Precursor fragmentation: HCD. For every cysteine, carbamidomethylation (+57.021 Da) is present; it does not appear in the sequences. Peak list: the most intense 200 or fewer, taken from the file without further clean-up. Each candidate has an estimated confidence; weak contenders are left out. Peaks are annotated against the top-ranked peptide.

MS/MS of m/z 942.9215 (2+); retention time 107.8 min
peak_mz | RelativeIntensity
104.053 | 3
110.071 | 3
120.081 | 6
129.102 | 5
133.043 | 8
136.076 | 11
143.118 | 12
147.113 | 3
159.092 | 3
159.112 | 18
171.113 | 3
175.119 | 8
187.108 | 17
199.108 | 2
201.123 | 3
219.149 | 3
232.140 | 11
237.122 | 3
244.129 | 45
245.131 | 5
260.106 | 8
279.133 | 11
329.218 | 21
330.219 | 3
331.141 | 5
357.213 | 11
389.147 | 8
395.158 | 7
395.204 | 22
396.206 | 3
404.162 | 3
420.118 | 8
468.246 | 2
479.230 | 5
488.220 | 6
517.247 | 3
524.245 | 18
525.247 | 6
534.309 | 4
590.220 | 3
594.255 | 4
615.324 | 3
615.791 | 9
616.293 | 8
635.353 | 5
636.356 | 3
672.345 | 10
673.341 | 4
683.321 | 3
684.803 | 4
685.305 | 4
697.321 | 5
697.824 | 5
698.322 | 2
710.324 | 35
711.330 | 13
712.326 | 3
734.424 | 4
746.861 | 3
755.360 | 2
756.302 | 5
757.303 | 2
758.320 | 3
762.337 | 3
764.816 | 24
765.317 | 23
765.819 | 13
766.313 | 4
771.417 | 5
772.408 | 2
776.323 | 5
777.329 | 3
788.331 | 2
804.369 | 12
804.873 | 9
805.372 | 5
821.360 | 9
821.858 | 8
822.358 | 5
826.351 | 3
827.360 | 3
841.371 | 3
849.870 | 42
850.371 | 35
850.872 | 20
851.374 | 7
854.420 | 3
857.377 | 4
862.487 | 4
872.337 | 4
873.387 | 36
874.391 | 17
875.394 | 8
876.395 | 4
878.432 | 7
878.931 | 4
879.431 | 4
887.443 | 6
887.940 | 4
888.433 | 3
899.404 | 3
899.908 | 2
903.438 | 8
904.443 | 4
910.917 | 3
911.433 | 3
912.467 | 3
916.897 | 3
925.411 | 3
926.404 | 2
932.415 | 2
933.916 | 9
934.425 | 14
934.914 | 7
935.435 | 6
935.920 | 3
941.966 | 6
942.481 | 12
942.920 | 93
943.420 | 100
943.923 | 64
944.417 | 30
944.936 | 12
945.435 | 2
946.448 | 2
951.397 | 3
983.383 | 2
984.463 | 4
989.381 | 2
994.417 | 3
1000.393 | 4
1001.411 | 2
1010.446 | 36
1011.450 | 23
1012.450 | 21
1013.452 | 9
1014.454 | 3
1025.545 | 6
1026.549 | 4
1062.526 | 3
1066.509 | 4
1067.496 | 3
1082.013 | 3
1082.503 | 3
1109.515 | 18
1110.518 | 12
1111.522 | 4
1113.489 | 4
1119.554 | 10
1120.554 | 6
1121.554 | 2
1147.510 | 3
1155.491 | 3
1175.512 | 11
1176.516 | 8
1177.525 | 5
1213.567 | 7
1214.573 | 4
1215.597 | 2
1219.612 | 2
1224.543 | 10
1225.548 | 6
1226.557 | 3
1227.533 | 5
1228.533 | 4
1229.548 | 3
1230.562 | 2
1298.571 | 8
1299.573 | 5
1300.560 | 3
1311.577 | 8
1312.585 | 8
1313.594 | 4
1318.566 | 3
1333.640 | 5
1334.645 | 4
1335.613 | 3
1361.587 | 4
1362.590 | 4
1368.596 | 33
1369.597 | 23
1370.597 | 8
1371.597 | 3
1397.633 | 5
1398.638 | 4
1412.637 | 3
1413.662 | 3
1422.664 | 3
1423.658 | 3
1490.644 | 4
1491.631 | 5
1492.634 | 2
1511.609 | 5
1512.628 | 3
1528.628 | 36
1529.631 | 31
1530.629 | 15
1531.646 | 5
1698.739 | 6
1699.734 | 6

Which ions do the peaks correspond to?
175.119 -> y(1), 232.140 -> y(2), 395.204 -> y(3), 524.245 -> y(4), 710.324 -> y(5), 873.387 -> y(6), 1010.446 -> y(7), 1109.515 -> y(8), 1224.543 -> y(9), 1311.577 -> y(10), 1368.596 -> y(11), 684.803 -> y(11)²⁺, 1528.628 -> y(12), 764.816 -> y(12)²⁺, 821.360 -> y(13)²⁺, 1698.739 -> y(14), 849.870 -> y(14)²⁺, 899.404 -> y(15)²⁺, 187.108 -> b(2), 244.129 -> b(3), 357.213 -> b(4), 517.247 -> b(5), 776.323 -> b(8), 1175.512 -> b(11), 1361.587 -> b(12), 1490.644 -> b(13), 1511.609 -> y(12)-NH3, 756.302 -> y(12)-NH3²⁺, 758.320 -> b(8)-H2O, 857.377 -> b(9)-H2O, 159.112 -> a(2), 329.218 -> a(4), 933.916 -> precursor-H2O²⁺, 942.920 -> precursor²⁺, 143.118 -> GI-CO internal, 171.113 -> GI internal, 331.141 -> GIC internal, 420.118 -> CGSD internal, 110.071 -> imm H, 133.043 -> imm C(cam), 136.076 -> imm Y, 159.092 -> imm W, 245.131 -> b(3) 13C, 330.219 -> a(4) 13C, 396.206 -> y(3) 13C, 525.247 -> y(4) 13C, 685.305 -> y(11)²⁺ 13C, 711.330 -> y(5) 13C, 765.317 -> y(12)²⁺ 13C, 765.819 -> y(12)²⁺ 13C2, 777.329 -> b(8) 13C, 821.858 -> y(13)²⁺ 13C, 822.358 -> y(13)²⁺ 13C2, 850.371 -> y(14)²⁺ 13C, 850.872 -> y(14)²⁺ 13C2, 851.374 -> y(14)²⁺ 13C3, 874.391 -> y(6) 13C, 875.394 -> y(6) 13C2, 876.395 -> y(6) 13C3, 899.908 -> y(15)²⁺ 13C, 934.425 -> precursor-H2O²⁺ 13C, 943.420 -> precursor²⁺ 13C, 943.923 -> precursor²⁺ 13C2, 944.417 -> precursor²⁺ 13C3, 1011.450 -> y(7) 13C, 1012.450 -> y(7) 13C2, 1013.452 -> y(7) 13C3, 1110.518 -> y(8) 13C, 1111.522 -> y(8) 13C2, 1176.516 -> b(11) 13C, 1177.525 -> b(11) 13C2, 1225.548 -> y(9) 13C, 1226.557 -> y(9) 13C2, 1312.585 -> y(10) 13C, 1313.594 -> y(10) 13C2, 1362.590 -> b(12) 13C, 1369.597 -> y(11) 13C, 1370.597 -> y(11) 13C2, 1371.597 -> y(11) 13C3, 1529.631 -> y(12) 13C, 1530.629 -> y(12) 13C2, 1699.734 -> y(14) 13C

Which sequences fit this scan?
SVGICGSDVHYWEYGR - 99%

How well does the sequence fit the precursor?
Calc. m/z 942.9203, error +1.3 ppm.

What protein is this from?
Sorbitol dehydrogenase (SORD, Q00796), residues 41 to 56.